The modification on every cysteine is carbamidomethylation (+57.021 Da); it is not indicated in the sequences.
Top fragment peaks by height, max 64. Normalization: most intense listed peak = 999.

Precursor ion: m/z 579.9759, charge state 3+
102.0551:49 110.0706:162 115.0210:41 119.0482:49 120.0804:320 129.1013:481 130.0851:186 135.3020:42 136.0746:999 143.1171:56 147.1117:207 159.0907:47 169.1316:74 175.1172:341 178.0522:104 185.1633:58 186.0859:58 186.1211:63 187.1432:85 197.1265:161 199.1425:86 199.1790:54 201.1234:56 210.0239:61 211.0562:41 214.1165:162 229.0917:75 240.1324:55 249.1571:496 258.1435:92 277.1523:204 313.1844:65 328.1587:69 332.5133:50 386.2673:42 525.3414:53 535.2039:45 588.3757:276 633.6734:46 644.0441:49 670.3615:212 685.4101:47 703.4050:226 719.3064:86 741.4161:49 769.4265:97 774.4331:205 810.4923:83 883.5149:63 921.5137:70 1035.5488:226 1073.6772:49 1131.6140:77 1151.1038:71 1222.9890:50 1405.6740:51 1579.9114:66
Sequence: YLVNNVNFADSVVKR - 99%
PTMs: none; Chemical formula: C78H124N22O23; Intensity explained: 52%; Bond coverage: 7 of 14; From protein: Glycosyl transferase (SCO2589, Q9RDJ7); Taxon: Streptomyces coelicolor; Precursor neutral mass: 1736.906 Da; Residues the ladder does not order: Y1-L2, V3-V6, S11-K14
What each peak is:
102.0551 49 ?
110.0706 162 ?
115.0210 41 ?
119.0482 49 ?
120.0804 320 immonium F
129.1013 481 ?
130.0851 186 ?
135.3020 42 ?
136.0746 999 immonium Y
143.1171 56 ?
147.1117 207 ?
159.0907 47 ?
169.1316 74 ?
175.1172 341 y1
178.0522 104 ?
185.1633 58 ?
186.0859 58 ?
186.1211 63 int(VN-28)
187.1432 85 ?
197.1265 161 ?
199.1425 86 int(VV)
199.1790 54 ?
201.1234 56 ?
210.0239 61 ?
211.0562 41 ?
214.1165 162 int(VN)
229.0917 75 int(NN)
240.1324 55 ?
249.1571 496 a2
258.1435 92 ?
277.1523 204 b2
313.1844 65 ?
328.1587 69 int(VNN)
332.5133 50 ?
386.2673 42 ?
525.3414 53 ?
535.2039 45 ?
588.3757 276 y5
633.6734 46 ?
644.0441 49 ?
670.3615 212 ?
685.4101 47 ?
703.4050 226 y6
719.3064 86 ?
741.4161 49 ?
769.4265 97 ?
774.4331 205 y7
810.4923 83 ?
883.5149 63 ?
921.5137 70 y8
1035.5488 226 y9
1073.6772 49 ?
1131.6140 77 ?
1151.1038 71 ?
1222.9890 50 ?
1405.6740 51 ?
1579.9114 66 ?

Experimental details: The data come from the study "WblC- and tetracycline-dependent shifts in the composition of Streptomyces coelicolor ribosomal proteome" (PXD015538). Species: Streptomyces coelicolor A3(2). Experimental condition: strain: A3(2); material: 70S ribosome fraction; genotype: wblC deletion mutant; treatment: tetracycline; dose: 0.25 µg/ml; time: 2 h. Digestion enzyme: trypsin. How were the spectra acquired? On Q Exactive, using HCD.